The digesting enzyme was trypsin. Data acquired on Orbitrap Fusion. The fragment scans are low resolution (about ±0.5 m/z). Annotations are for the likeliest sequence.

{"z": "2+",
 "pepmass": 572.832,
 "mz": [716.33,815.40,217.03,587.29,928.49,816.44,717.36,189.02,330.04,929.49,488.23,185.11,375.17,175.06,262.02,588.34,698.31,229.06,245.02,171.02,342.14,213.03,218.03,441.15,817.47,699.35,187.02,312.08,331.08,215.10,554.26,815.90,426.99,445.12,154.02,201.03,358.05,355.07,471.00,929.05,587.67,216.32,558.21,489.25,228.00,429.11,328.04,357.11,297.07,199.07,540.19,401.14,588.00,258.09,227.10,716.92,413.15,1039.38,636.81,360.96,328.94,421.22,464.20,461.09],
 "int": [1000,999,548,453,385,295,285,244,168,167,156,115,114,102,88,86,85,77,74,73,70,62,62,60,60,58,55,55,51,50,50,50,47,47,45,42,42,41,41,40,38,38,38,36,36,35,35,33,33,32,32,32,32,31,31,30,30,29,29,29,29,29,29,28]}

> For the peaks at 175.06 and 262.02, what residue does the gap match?
It works out to 86.96, which fits serine (S) (residue mass 87.03).

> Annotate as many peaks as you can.
175.06,y1 +R
262.02,y2 +S
375.17,y3 +L
488.23,y4 +L
587.29,y5 +V
716.33,y6 +E
815.40,y7 +V
928.49,y8 +I
217.03,b2 +SE
330.04,b3 +I
429.11,b4 +V
558.21,b5 +E
245.02,y2-NH3
357.11,y3-H2O
698.31,y6-H2O
199.07,b2-H2O
312.08,b3-H2O
540.19,b5-H2O
189.02,a2
401.14,a4
489.25,y4 M+1

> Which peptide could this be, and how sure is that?
SEIVEVLLSR 99%

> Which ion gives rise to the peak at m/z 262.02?
m/z 262.02 is labelled y2, which refers to the last 2 residues (SR), charge 1+.